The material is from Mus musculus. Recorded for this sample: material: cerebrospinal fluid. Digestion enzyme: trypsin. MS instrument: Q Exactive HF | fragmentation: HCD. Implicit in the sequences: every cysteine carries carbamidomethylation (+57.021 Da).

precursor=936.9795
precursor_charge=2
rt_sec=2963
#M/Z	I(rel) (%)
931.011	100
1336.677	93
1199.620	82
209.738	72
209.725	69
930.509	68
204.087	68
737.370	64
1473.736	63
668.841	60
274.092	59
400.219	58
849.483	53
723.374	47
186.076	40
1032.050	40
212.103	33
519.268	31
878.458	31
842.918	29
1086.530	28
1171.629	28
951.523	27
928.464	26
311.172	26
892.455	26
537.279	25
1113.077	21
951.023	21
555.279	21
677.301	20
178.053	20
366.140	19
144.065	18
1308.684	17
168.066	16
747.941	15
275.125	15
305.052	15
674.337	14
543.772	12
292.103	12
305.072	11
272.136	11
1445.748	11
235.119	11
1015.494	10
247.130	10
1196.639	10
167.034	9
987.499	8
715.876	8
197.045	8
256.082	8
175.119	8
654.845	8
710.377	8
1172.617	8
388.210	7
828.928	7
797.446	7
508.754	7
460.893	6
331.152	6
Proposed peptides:
1. RDQNYPGAIAIHHPNVA | 98%
PTMs: none
Calculated monoisotopic mass: 1871.9391 Da
Matched intensity: 40%
Bonds covered: 9 of 16
Protein match: Protease 1 (P15636)
Observed mass: 1871.944 Da
Peptide ends: one end was not made by the enzyme
Order taken from the database: R1-D2, Q3-Y5, P6-I9, P14-N15
Peak annotations: [(272.136, "b2"), (311.172, "internal PNV"), (388.210, "internal IHH"), (400.219, "y4"), (537.279, "y5"), (543.772, "b10²⁺"), (668.841, "b12²⁺"), (674.337, "y6"), (677.301, "b5"), (737.370, "b13²⁺"), (842.918, "b15²⁺"), (892.455, "b16²⁺"), (928.464, "prec-NH3²⁺"), (987.499, "a9"), (1015.494, "b9"), (1086.530, "b10"), (1171.629, "a11"), (1199.620, "b11"), (1308.684, "a12"), (1336.677, "b12"), (1445.748, "a13"), (1473.736, "b13")]